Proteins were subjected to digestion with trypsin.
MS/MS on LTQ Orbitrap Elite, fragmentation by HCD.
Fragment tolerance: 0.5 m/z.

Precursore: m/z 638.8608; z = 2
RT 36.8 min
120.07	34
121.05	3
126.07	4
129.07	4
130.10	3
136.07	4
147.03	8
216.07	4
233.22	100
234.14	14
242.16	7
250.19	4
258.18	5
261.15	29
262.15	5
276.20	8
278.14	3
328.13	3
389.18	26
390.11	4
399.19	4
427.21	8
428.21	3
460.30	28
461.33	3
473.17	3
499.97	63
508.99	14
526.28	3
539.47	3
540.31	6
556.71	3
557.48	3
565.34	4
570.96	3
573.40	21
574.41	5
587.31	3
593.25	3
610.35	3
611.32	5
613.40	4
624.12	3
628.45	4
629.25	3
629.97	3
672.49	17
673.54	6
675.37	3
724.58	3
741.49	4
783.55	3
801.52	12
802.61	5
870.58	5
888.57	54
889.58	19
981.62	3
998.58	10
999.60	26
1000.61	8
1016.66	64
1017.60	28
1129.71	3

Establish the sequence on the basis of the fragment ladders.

The precursor ion (m/z 638.8608, charge 2+) has a neutral mass of 1275.707 Da.

Stepping through the y ions from the C-terminus, beginning from water plus a proton (19.018):
y1 147.03: +128.01 = K/Q
y2 276.20: +129.17 = E
y4 460.30: +184.10 = a gap, perhaps A + L/I, or P + S
y5 573.40: +113.10 = L/I
y6 672.49: +99.09 = V
y7 801.52: +129.03 = E
y8 888.57: +87.05 = S
y9 1016.66: +128.09 = K/Q
y10 1129.71: +113.05 = L/I
Whole peptide (MH+) minus the last y ion: 147.00 = F

Reading, N- to C-terminus: FL(K/Q)SEVL{184.10}E(K/Q) (unresolved stretches are given as masses). L = Leu or Ile.

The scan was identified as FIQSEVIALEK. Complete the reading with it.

The gap of 184.10 is AL, calculated 184.121.
The peptide's calculated mass is 1275.707 Da.

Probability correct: 0.99
Fragment assignments:
129.07 → y1-H2O+
147.03 → y1+
233.22 → a2+
258.18 → y2-H2O+
261.15 → b2+
276.20 → y2+
389.18 → y3+ or b3+
460.30 → y4+
461.33 → y4+ iso1
499.97 → y9-H2O++
508.99 → y9++
565.34 → y10++
573.40 → y5+
574.41 → y5+ iso1
587.31 → b5-H2O+
629.97 → prec-H2O++
672.49 → y6+
673.54 → y6+ iso1
783.55 → y7-H2O+
801.52 → y7+
802.61 → y7+ iso1
888.57 → y8+
889.58 → y8+ iso1
998.58 → y9-H2O+
999.60 → y9-NH3+
1000.61 → y9-NH3+ iso1
1016.66 → y9+
1017.60 → y9+ iso1
1129.71 → y10+